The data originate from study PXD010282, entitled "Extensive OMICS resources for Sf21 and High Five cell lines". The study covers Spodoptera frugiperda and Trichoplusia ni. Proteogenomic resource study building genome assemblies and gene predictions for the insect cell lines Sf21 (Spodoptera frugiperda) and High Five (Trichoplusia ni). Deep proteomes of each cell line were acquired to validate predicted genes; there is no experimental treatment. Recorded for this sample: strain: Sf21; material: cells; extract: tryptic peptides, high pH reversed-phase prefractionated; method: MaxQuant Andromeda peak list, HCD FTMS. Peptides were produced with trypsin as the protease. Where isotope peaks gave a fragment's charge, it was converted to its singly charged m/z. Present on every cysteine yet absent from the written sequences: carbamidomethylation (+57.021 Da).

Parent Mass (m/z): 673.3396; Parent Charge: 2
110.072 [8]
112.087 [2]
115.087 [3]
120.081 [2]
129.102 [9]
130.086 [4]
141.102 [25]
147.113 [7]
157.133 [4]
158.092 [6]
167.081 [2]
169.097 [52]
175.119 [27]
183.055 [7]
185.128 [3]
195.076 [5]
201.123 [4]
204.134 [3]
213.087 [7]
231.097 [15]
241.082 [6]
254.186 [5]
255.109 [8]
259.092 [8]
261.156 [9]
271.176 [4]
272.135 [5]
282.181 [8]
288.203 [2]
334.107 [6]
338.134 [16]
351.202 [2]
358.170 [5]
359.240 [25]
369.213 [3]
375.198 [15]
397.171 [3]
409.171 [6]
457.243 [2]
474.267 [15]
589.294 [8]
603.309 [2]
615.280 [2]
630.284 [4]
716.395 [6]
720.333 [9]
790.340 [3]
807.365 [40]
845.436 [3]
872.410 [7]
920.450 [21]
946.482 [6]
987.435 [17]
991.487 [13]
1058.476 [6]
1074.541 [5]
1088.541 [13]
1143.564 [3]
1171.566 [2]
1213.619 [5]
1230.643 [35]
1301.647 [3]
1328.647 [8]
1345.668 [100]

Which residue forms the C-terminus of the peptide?
Arginine, symbol R.

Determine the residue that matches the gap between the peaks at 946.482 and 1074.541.
The gap comes to 128.059. The residue that fits is glutamine (Q), residue mass 128.059.

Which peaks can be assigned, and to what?
112.087 → R-NH3 immonium
158.092 → y(1)-NH3+
175.119 → y(1)+
255.109 → b(2)-NH3+
271.176 → y(2)-NH3+
272.135 → b(2)+
288.203 → y(2)+
359.240 → y(3)+
457.243 → y(4)-NH3+
474.267 → y(4)+
603.309 → y(5)+
630.284 → b(5)+
716.395 → y(6)+
845.436 → y(7)+
872.410 → b(7)+
946.482 → y(8)+
987.435 → b(8)+
1058.476 → b(9)+
1074.541 → y(9)+
1143.564 → a(10)+
1171.566 → b(10)+
1213.619 → y(10)-NH3+
1230.643 → y(10)+
1345.668 → p+

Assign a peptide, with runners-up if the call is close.
DRQTELEDALR
Match confidence: secure, 99%
Alternatives: n/a

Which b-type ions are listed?
b2, b5, b7, b8, b9 and b10.